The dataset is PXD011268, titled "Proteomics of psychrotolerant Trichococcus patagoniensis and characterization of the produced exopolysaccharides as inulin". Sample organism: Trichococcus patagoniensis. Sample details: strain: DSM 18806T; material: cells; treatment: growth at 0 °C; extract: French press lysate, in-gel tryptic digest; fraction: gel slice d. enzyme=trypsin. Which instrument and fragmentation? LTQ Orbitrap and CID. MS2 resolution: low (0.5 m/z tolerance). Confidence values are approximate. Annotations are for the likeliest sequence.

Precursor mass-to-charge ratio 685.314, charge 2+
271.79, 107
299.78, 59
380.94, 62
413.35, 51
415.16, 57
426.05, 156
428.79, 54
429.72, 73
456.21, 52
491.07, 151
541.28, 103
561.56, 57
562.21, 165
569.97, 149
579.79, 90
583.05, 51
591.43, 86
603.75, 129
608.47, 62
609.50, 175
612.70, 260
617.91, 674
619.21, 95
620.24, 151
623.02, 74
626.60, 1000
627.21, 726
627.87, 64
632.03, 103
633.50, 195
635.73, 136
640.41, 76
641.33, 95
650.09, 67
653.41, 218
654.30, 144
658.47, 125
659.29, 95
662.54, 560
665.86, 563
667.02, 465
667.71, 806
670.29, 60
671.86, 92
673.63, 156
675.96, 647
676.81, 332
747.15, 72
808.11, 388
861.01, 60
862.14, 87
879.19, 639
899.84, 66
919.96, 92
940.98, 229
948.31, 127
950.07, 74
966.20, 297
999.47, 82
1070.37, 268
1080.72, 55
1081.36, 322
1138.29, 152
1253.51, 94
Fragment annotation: 491.07: y5, 562.21: y6, 747.15: y8, 862.14: y9, 999.47: y10, 1070.37: y11, 299.78: b2, 623.02: b5, 808.11: b7, 879.19: b8, 966.20: b9, 1081.36: b10, 541.28: b10++, 1138.29: b11, 626.60: b12++, 948.31: b9-H2O, 675.96: p-H2O++
Leading candidate: WLAHDGQASDGNV (very strong)
Calculated mass: 1368.6058 Da
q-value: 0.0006
Order not fixed by the main ion series: W1-L2, G6-Q7